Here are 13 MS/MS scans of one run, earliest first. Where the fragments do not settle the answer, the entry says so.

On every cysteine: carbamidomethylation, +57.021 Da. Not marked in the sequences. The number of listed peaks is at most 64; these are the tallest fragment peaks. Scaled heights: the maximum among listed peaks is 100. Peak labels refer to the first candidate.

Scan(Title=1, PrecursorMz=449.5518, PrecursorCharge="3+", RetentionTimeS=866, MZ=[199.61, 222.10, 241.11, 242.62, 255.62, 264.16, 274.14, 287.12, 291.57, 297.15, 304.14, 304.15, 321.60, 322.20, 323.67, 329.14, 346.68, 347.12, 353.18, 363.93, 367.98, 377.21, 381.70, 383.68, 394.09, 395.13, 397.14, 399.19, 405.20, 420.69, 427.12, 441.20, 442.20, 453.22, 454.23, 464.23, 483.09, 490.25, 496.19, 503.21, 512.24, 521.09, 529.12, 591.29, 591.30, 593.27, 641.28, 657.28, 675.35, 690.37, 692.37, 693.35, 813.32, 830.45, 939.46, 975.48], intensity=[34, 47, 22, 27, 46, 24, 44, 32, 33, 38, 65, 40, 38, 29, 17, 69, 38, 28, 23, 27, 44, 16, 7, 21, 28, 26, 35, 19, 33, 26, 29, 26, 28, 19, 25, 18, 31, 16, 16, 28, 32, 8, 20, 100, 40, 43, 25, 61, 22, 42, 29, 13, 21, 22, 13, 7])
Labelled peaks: [(490.25, "y4"), (591.30, "y5"), (690.37, "y6"), (304.14, "b2"), (441.20, "b3"), (657.28, "b5"), (329.14, "b5++"), (287.12, "b2-NH3"), (377.21, "b3-CH4SO"), (255.62, "b4-H2O++"), (420.69, "b7-NH3++")]
What it could be:
1. M[Oxidation]RHSEVTLDDK (near certain)
Mods: oxidation on M1
Formula: C54H91N17O21S
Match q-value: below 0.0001
Protein match: 2-oxoacid ferredoxin oxidoreductase Vor (vor, A0A0H3CCR2)
Species: Caulobacter vibrioides
Residues whose order the peaks leave open: M1-R2, S4-E5, L8-K11

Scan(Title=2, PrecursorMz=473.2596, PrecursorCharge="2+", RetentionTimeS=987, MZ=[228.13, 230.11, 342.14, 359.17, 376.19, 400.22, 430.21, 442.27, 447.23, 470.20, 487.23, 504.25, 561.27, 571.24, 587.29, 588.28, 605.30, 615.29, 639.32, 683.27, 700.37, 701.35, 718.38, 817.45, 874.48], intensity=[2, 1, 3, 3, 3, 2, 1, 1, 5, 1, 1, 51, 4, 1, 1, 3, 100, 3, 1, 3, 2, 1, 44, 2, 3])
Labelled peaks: [(376.19, "y3"), (447.23, "y4"), (504.25, "y5"), (605.30, "y6"), (718.38, "y7"), (817.45, "y8"), (874.48, "y9"), (228.13, "b3"), (442.27, "b5"), (359.17, "y3-NH3"), (430.21, "y4-NH3"), (487.23, "y5-NH3"), (587.29, "y6-H2O"), (700.37, "y7-H2O"), (400.22, "y8-H2O++"), (230.11, "int TGA")]
What it could be:
1. AGVITGANSR (near certain)
Mods: none
Formula: C38H68N14O14
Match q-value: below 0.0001
Protein match: TonB-dependent outer membrane receptor (CCNA_01034, A0A0H3C8G9)
Species: Caulobacter vibrioides
Residues whose order the peaks leave open: N8-R10

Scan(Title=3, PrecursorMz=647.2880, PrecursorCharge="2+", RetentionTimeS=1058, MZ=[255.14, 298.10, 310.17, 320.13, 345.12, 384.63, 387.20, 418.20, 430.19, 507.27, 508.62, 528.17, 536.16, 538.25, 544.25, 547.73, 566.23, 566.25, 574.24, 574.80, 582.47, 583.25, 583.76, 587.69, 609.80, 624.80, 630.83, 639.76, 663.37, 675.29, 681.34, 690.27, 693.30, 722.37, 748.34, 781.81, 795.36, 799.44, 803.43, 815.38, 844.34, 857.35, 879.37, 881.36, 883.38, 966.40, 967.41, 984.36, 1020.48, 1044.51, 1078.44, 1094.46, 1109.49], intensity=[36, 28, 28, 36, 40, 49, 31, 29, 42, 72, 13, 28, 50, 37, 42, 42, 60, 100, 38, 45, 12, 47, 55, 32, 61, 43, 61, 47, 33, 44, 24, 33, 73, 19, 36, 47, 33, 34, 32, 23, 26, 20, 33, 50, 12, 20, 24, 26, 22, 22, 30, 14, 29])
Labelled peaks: [(418.20, "y3"), (693.30, "y5"), (879.37, "y6"), (966.40, "y7"), (1094.46, "y8"), (547.73, "y8++"), (583.25, "y9++"), (675.29, "y5-H2O"), (815.38, "y6-CH4SO"), (574.24, "y9-H2O++"), (583.76, "y9++ iso1")]
What it could be:
1. GAAQSWQM[Oxidation]ENR (very likely)
Mods: oxidation on M8
Formula: C52H80N18O19S
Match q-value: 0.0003
Protein match: 3-hydroxyisobutyrate dehydrogenase (CCNA_01645, A0A0H3C9X7)
Species: Caulobacter vibrioides
Residues whose order the peaks leave open: G1-A2, Q7-M8, E9-R11

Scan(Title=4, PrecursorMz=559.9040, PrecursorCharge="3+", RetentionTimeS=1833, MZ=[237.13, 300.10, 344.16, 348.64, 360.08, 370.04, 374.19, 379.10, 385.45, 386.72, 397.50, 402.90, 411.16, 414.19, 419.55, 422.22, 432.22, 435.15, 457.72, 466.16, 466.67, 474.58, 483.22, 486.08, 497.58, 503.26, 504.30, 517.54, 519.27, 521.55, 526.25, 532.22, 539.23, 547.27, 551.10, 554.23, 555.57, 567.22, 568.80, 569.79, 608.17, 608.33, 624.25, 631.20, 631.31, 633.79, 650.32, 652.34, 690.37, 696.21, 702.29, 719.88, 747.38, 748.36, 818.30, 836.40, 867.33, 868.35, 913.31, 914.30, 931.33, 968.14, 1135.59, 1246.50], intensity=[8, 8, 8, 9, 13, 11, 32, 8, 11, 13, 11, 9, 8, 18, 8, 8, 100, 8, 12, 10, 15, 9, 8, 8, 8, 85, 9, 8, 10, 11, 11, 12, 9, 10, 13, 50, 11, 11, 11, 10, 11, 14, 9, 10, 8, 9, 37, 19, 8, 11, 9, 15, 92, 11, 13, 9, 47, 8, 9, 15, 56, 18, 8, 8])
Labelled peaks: [(432.22, "y4"), (503.26, "y5"), (650.32, "y6"), (747.38, "y7"), (374.19, "y7++"), (237.13, "b2"), (554.23, "b5"), (931.33, "b8"), (466.16, "b8++"), (1246.50, "b11"), (344.16, "y3-NH3"), (867.33, "b8-CH4SO"), (913.31, "b8-H2O"), (526.25, "a5")]
What it could be:
1. VHMDAM[Oxidation]DDPFAAADR (likely)
2. VHM[Oxidation]DAMDDPFAAADR (long shot)
Protein match: Metallophosphatase domain protein (CCNA_03353, A0A0H3CEN8)
Species: Caulobacter vibrioides

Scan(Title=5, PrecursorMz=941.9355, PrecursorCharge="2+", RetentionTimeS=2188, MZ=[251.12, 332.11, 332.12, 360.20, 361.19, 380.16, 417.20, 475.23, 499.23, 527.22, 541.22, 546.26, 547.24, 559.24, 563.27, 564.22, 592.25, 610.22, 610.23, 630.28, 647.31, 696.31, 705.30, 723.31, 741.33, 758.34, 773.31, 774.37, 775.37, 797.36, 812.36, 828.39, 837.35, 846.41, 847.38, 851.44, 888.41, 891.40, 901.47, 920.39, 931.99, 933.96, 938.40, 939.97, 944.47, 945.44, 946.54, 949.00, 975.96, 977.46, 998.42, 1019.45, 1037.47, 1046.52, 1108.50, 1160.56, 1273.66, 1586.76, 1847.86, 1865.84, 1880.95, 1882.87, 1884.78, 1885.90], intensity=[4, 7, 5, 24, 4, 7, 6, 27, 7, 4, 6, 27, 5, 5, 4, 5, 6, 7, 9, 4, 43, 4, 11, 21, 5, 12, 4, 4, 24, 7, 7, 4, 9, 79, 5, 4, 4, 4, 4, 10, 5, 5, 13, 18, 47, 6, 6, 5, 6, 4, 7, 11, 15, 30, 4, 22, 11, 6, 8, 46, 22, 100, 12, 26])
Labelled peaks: [(360.20, "y3"), (475.23, "y4"), (546.26, "y5"), (647.31, "y6"), (775.37, "y7"), (846.41, "y8"), (1046.52, "y10"), (1160.56, "y11"), (1273.66, "y12"), (380.16, "b3"), (610.22, "b5"), (723.31, "b6"), (837.35, "b7"), (938.40, "b8"), (1037.47, "b9"), (1108.50, "b10"), (630.28, "y6-NH3"), (758.34, "y7-NH3"), (828.39, "y8-H2O"), (1586.76, "y15-H2O"), (705.30, "b6-H2O"), (920.39, "b8-H2O"), (1019.45, "b9-H2O"), (251.12, "a2"), (1882.87, "precursor"), (332.11, "int TDD")]
What it could be:
1. MFTDDLNTVAQTADGQR (near certain)
Mods: none
Formula: C77H123N23O30S
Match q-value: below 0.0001
Protein match: TonB-dependent receptor (CCNA_00138, A0A0H3C625)
Species: Caulobacter vibrioides
Residues whose order the peaks leave open: M1-T3, G15-R17

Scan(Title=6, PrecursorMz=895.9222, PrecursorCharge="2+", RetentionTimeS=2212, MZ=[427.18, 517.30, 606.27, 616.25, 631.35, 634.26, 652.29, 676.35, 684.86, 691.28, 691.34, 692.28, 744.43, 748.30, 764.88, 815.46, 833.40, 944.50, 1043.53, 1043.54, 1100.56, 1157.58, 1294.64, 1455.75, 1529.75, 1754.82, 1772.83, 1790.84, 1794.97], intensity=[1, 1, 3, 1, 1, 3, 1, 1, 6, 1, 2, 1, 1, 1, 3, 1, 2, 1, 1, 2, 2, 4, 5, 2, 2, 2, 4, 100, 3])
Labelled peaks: [(833.40, "y7"), (1043.53, "y9"), (1100.56, "y10"), (1157.58, "y11"), (1294.64, "y12"), (691.34, "y13++"), (764.88, "y14++"), (634.26, "b5"), (691.28, "b6"), (748.30, "b7"), (616.25, "b5-H2O"), (606.27, "a5"), (1790.84, "precursor")]
What it could be:
1. FDFSHGGPLTAEELDR (very likely)
Mods: none
Formula: C79H115N21O27
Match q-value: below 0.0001
Protein match: Alanine--tRNA ligase (alaS, Q9A5C1)
Species: Caulobacter vibrioides
Residues whose order the peaks leave open: F1-D2, P8-L9, T10-R16

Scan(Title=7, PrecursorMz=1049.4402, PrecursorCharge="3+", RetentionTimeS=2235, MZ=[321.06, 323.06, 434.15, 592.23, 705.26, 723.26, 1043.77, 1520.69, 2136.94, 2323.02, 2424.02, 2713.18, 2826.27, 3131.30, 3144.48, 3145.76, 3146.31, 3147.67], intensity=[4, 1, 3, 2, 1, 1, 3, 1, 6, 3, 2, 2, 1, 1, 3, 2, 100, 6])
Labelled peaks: [(1520.69, "y13"), (2136.94, "y19"), (2323.02, "y20"), (2713.18, "y24"), (2826.27, "y25"), (434.15, "b3"), (592.23, "b5"), (723.26, "b6"), (705.26, "b6-H2O"), (1043.77, "precursor-NH3+++"), (3146.31, "precursor")]
What it could be:
1. CCLGTMTWGSQNTEAEAHEQMDYALSR (very likely)
Mods: only the fixed ones
Formula: C128H196N38O47S4
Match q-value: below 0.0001
Protein match: Tas protein (CCNA_03777, A0A0H3CEA3)
Species: Caulobacter vibrioides
Residues whose order the peaks leave open: G4-T5, G9-E14, A15-R27

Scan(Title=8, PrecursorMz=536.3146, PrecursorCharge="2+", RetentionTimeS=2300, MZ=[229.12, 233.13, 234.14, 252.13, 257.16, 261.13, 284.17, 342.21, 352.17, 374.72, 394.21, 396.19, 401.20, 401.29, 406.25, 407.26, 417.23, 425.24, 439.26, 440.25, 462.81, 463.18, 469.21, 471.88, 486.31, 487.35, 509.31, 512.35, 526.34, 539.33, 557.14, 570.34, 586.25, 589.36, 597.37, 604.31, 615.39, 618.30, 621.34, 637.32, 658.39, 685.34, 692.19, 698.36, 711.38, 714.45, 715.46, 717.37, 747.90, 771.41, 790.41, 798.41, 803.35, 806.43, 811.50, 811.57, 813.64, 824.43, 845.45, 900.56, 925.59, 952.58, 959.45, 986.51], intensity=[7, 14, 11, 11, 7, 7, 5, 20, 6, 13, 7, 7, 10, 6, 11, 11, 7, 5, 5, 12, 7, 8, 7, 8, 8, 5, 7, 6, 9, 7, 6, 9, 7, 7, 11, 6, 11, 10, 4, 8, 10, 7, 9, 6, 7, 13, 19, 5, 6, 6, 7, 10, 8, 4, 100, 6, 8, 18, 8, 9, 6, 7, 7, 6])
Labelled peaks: [(615.39, "y5"), (714.45, "y6"), (811.50, "y7"), (406.25, "y7++"), (261.13, "b2"), (257.16, "y2-NH3"), (597.37, "y5-H2O"), (233.13, "a2"), (439.26, "int LPVE")]
What it could be:
1. M[Oxidation]LPVELVVR (very likely)
Mods: oxidation on M1
Formula: C48H86N12O13S
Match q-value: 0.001
Protein match: Putative phosphoribosylaminoimidazole-succinocarboxamide synthase 2 (purC2, Q9A3G2)
Species: Caulobacter vibrioides
Residues whose order the peaks leave open: M1-L2, E5-R9

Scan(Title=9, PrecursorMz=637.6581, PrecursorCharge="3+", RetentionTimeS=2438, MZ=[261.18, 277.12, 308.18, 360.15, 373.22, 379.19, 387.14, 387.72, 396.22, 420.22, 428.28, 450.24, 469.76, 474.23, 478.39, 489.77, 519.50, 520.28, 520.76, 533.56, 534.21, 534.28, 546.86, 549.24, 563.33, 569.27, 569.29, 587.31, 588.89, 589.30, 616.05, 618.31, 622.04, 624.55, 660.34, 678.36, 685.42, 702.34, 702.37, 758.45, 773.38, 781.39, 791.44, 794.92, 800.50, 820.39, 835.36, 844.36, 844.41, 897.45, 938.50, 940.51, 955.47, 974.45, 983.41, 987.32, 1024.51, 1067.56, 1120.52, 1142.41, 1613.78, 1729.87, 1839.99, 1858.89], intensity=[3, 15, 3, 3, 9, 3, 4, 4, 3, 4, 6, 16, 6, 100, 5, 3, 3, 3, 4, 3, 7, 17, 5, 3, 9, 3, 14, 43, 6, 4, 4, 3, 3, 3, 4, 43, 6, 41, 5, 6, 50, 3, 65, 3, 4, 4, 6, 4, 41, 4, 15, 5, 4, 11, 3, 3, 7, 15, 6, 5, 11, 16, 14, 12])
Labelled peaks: [(474.23, "y4"), (587.31, "y5"), (702.34, "y6"), (773.38, "y7"), (844.41, "y8"), (1120.52, "y10"), (308.18, "b3"), (450.24, "b5"), (563.33, "b6"), (678.36, "b7"), (791.44, "b8"), (396.22, "b8++"), (938.50, "b9"), (469.76, "b9++"), (1067.56, "b10"), (534.28, "b10++"), (360.15, "y3-NH3"), (569.29, "y5-H2O"), (660.34, "b7-H2O"), (277.12, "int FE")]
What it could be:
1. AVHAALDLFEAADLPSDR (near certain)
Mods: none
Formula: C84H131N23O28
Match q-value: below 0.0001
Protein match: Glutathione S-transferase (CCNA_00146, A0A0H3C3W1)
Species: Caulobacter vibrioides
Residues whose order the peaks leave open: A1-H3, P15-R18

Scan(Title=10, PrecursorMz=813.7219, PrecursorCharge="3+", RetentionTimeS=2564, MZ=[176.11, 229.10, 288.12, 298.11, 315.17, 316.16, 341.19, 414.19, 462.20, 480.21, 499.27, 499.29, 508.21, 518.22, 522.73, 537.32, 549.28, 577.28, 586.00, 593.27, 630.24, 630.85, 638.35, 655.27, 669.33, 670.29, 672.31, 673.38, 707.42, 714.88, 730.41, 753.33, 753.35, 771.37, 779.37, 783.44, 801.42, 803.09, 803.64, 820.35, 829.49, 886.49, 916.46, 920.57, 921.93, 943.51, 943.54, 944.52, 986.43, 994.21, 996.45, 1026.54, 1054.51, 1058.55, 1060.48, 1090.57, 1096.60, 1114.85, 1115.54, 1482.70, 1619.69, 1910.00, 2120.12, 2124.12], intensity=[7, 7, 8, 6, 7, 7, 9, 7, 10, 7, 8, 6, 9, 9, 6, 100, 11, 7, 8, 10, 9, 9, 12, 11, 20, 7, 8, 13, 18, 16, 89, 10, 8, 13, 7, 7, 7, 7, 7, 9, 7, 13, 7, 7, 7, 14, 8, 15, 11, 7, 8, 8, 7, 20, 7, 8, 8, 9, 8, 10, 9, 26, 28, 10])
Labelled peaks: [(673.38, "y7"), (730.41, "y8"), (829.49, "y9"), (886.49, "y10"), (943.51, "y11"), (1058.55, "y12"), (480.21, "b5"), (986.43, "b10"), (315.17, "y3-H2O"), (316.16, "y3-NH3"), (462.20, "b5-H2O"), (753.33, "b8-H2O"), (944.52, "y11 iso1")]
What it could be:
1. ASASYGSFNTFTFDGGVGGALVEGK (very likely)
Mods: none
Formula: C109H159N27O37
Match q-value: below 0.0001
Protein match: TonB-dependent receptor (CCNA_02048, A0A0H3C9P0)
Species: Caulobacter vibrioides
Residues whose order the peaks leave open: A1-Y5, G6-T10, F11-F13, G19-K25

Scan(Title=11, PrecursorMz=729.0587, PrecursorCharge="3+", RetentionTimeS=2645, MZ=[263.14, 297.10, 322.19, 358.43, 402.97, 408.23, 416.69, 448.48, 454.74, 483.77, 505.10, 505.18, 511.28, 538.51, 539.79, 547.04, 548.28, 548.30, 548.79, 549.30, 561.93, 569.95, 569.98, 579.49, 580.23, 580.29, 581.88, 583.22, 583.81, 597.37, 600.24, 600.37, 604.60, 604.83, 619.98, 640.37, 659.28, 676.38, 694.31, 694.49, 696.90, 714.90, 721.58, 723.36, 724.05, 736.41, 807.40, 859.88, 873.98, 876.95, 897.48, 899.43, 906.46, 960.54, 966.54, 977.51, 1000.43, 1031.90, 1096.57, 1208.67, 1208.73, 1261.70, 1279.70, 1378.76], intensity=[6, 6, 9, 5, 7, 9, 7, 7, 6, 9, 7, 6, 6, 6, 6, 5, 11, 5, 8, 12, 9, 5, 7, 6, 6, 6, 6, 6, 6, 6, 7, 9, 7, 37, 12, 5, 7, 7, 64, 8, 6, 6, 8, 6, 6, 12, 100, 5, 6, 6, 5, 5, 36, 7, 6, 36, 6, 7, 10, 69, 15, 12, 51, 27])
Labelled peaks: [(322.19, "y2"), (694.31, "y6"), (807.40, "y7"), (906.46, "y8"), (977.51, "y9"), (966.54, "b9"), (483.77, "b9++"), (548.28, "b10++"), (1208.67, "b11"), (604.83, "b11++"), (1279.70, "b12"), (1378.76, "b13"), (539.79, "b10-NH3++"), (1261.70, "b12-H2O")]
What it could be:
1. EALRQPSLAELAVLDDAAFR (very likely)
Mods: none
Formula: C96H157N27O31
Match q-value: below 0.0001
Protein match: Epoxyqueuosine reductase (queG, A0A0H3CD15)
Species: Caulobacter vibrioides
Residues whose order the peaks leave open: E1-A9, D15-A18, F19-R20

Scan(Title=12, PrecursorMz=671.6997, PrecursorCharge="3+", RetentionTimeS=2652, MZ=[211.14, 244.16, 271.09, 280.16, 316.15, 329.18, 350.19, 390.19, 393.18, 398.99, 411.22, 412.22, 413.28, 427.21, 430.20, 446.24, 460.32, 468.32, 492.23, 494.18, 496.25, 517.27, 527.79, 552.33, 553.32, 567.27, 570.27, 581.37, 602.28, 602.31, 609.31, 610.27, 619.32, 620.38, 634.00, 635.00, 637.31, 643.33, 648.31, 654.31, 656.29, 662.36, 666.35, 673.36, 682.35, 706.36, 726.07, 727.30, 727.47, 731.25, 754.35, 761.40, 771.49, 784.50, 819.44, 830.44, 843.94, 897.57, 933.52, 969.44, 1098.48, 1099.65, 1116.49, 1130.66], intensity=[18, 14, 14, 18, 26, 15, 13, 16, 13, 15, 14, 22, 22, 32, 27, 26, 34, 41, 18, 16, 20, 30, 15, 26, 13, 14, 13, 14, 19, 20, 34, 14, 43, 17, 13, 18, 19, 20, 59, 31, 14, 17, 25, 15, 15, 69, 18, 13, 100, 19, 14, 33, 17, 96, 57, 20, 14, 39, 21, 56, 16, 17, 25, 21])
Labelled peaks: [(460.32, "y4"), (727.47, "y7"), (784.50, "y8"), (897.57, "y9"), (316.15, "b3"), (1116.49, "b11"), (411.22, "b4-H2O"), (969.44, "b10-H2O"), (1098.48, "b11-H2O"), (581.37, "int PGLSLI")]
What it could be:
1. TVDLTVDGADEIGPGLSLIK (very likely)
Mods: none
Formula: C88H149N21O32
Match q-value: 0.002
Protein match: Ribose-5-phosphate isomerase A (rpiA, B8GYT0)
Species: Caulobacter vibrioides
Residues whose order the peaks leave open: T1-D3, L4-E11, P14-L16, S17-K20

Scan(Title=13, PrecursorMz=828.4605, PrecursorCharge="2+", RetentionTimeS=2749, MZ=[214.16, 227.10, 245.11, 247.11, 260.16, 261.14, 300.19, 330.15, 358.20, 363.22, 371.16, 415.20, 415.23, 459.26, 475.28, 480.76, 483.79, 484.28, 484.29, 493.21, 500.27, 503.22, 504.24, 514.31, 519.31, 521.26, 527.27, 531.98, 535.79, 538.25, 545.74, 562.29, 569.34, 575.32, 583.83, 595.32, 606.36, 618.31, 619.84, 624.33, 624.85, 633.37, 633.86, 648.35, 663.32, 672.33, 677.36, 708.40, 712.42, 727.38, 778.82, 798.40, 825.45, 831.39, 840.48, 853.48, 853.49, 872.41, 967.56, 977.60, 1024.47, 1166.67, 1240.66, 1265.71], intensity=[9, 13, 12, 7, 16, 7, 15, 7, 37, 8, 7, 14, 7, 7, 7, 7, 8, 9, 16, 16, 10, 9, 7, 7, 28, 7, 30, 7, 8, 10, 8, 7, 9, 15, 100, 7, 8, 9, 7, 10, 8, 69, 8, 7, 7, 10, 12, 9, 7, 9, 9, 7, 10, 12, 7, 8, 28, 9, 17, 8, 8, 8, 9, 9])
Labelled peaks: [(260.16, "y3"), (363.22, "b8++"), (853.49, "b9"), (483.79, "b10++"), (519.31, "b11++"), (1166.67, "b12"), (583.83, "b12++"), (1265.71, "b13"), (633.37, "b13++"), (672.33, "y7-H2O"), (708.40, "b8-NH3"), (475.28, "b10-NH3++"), (575.32, "b12-NH3++"), (624.85, "b13-NH3++")]
What it could be:
1. KGAALNAVQIAEVMLGA (very likely)
Mods: none
Formula: C72H126N20O22S
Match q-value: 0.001
Protein match: Aspartate-semialdehyde dehydrogenase (asd, A0A0H3CDS9)
Species: Caulobacter vibrioides
Residues whose order the peaks leave open: K1-V8, L15-A17

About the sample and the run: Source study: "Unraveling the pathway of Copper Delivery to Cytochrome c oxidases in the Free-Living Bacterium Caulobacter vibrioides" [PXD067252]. Sample origin: Caulobacter vibrioides NA1000. Experimental condition: strain: NA1000; material: whole cells. Proteins were proteolysed with trypsin. The instrument used was timsTOF Pro.